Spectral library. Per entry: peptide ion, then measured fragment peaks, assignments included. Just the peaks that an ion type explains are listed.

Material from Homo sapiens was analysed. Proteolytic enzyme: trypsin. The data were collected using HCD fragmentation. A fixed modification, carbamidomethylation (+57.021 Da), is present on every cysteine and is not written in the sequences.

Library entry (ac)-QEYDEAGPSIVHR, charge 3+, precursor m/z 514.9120
127.087 13 internal GP-CO
136.076 95 immonium Y
143.082 12 a1+
155.082 10 internal GP
157.098 9 internal PS-CO
175.119 55 y1+
185.092 11 internal PS
217.082 11 internal DE-CO
242.114 9 internal GPS
245.077 37 internal DE
251.103 12 internal YD-CO
279.098 34 internal YD
282.109 14 b2-H2O+
283.093 15 b2-NH3+
295.152 12 y2-NH3+
300.120 16 b2+
312.179 46 y2+
316.115 9 internal DEA
354.712 44 y6++
383.223 23 y7++
390.130 8 internal EYD-H2O
408.141 18 internal EYD
411.247 75 y3+
474.257 9 y9-H2O++
524.332 46 y4+
560.200 10 b4-H2O+
578.211 15 b4+
611.363 100 y5+
689.242 11 b5-H2O+
707.254 12 b5+
708.417 77 y6+
765.438 73 y7+
836.475 28 y8+
965.516 8 y9+
Confidence: 0.99